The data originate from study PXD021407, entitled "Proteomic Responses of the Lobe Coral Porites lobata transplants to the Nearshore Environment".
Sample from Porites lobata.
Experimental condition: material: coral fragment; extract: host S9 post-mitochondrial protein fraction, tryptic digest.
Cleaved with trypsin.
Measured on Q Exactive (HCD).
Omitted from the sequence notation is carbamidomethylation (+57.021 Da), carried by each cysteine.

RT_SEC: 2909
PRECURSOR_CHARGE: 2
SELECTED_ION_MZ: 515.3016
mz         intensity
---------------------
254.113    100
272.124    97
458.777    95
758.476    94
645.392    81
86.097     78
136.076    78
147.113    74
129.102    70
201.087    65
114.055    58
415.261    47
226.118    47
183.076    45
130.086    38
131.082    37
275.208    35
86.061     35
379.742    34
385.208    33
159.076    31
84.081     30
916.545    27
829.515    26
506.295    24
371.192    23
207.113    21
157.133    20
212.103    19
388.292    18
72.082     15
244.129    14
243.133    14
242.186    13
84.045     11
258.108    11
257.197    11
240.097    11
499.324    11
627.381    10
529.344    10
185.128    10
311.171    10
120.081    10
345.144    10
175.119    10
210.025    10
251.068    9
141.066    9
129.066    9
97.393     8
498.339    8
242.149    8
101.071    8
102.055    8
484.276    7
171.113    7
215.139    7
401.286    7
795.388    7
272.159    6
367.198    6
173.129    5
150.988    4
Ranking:
1. (ac)-ASALEQLKK [very high]
Chemical formula: C45H80N12O15
Monoisotopic mass: 1028.5866 Da
Precursor error: +2.0 ppm
Explained intensity: 84%
Bonds covered: 7 of 8
Order taken from the database: E5-Q6
Identified fragments:
- 147.113: y1
- 275.208: y2
- 388.292: y3
- 645.392: y5
- 758.476: y6
- 379.742: y6++
- 829.515: y7
- 415.261: y7++
- 916.545: y8
- 458.777: y8++
- 114.055: b1
- 201.087: b2
- 272.124: b3
- 385.208: b4
- 129.102: y1-H2O
- 130.086: y1-NH3
- 257.197: y2-H2O
- 498.339: y4-H2O
- 499.324: y4-NH3
- 627.381: y5-H2O
- 183.076: b2-H2O
- 254.113: b3-H2O
- 367.198: b4-H2O
- 86.061: a1
- 244.129: a3
- 506.295: precursor-H2O++
- 131.082: internal SA-CO
- 141.066: internal SA-H2O
- 157.133: internal AL-CO
- 159.076: internal SA
- 185.128: internal AL
- 215.139: internal LE-CO
- 240.097: internal EQ-H2O
- 242.149: internal QL
- 242.186: internal LK
- 243.133: internal LE
- 258.108: internal EQ
- 272.159: internal SAL
- 371.192: internal LEQ
- 484.276: internal LEQL
- 84.045: imm(E-H2O)
- 84.081: imm(K-NH3)
- 86.097: imm(L/I)
- 101.071: imm(Q)
- 102.055: imm(E)